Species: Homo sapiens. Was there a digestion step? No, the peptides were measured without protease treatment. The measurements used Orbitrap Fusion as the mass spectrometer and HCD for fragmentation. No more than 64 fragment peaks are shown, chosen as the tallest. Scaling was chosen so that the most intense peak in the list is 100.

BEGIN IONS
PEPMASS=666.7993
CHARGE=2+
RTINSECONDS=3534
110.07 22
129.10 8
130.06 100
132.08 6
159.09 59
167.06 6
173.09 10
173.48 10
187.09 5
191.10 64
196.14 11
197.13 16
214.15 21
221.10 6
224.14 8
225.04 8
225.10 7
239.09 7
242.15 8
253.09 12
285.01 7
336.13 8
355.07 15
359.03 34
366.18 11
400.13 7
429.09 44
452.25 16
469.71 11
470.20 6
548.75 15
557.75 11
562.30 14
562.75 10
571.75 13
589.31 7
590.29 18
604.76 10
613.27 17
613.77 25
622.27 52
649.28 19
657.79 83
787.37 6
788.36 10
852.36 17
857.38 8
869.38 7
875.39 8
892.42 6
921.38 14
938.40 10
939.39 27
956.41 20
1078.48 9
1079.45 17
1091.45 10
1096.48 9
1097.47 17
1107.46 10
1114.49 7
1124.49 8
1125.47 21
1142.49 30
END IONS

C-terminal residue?
A (alanine).

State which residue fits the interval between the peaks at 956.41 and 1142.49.
Difference 186.08, in line with tryptophan (W) (residue mass 186.08).

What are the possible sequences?
QLLDHM[Oxidation]DSWTA
Conf.: 0.99
Other contenders: none

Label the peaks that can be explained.
imm H 110.07
imm W 159.09
y(2)-H2O 173.09
y(2) 191.10
a(2) 214.15
b(2)-H2O 224.14
internal DH-CO 225.10
b(2) 242.15
internal DH 253.09
internal LDH 366.18
internal DHM[Oxidation] 400.13
b(4)-H2O 452.25
b(8)-H2O++ 469.71
b(8)-NH3++ 470.20
b(9)-H2O++ 562.75
b(9)++ 571.75
b(5)-H2O 589.31
b(5)-NH3 590.29
b(10)-H2O++ 613.27
b(10)-NH3++ 613.77
b(10)++ 622.27
prec-H2O++ 657.79
b(7)-NH3 852.36
b(7) 869.38
b(8)-CH4SO 892.42
b(8)-H2O 938.40
b(8)-NH3 939.39
b(8) 956.41
y(9) 1091.45
b(9)-H2O 1124.49
b(9)-NH3 1125.47
b(9) 1142.49